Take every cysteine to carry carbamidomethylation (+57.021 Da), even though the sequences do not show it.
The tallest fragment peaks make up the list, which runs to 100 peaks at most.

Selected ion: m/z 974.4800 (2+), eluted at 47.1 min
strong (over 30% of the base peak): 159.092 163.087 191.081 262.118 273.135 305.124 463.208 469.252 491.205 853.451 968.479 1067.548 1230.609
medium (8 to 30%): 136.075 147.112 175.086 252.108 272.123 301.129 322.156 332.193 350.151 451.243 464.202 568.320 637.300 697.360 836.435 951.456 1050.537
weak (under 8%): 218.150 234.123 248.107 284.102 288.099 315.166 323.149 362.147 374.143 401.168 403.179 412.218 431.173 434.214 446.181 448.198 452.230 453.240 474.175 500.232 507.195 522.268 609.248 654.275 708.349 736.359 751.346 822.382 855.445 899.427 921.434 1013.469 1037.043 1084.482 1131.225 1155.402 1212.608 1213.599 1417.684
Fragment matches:
  147.112 y1 +K
  218.150 y2 +A
  332.193 y3 +N
  469.252 y4 +H
  568.320 y5 +V
  697.360 y6 +E
  853.451 y8 +GV
  968.479 y9 +D
  1067.548 y10 +V
  1230.609 y11 +Y
  315.166 y3-NH3
  451.243 y4-H2O
  951.456 y9-NH3
  1212.608 y11-H2O
  234.123 int FN-CO
  252.108 int HN
  262.118 int FN
  272.123 int VDG
  273.135 int NW-CO
  301.129 int NW
  322.156 int WY-CO
  350.151 int WY
  401.168 int DGVE
  448.198 int FNW
  136.075 immonium Y
  159.092 immonium W
Candidates, best first:
#1 (+43.01)-VQFNWYVDGVEVHNAK (0.90)
PTMs: carbamylation on the N-terminus
Molecular formula: C89H126N24O26
Error: +9.2 ppm
Matched intensity: 57%
Stretches of unproven order: V1-W5, G9-V10

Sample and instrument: The specimen is from Homo sapiens. Sample details: material: lung tissue; clinical group: lung squamous cell carcinoma tumor; method: label-free LC-MS/MS, Q Exactive, basic reversed-phase fractionation; fraction: bRPLC fraction 09. The method of fragmentation was HCD.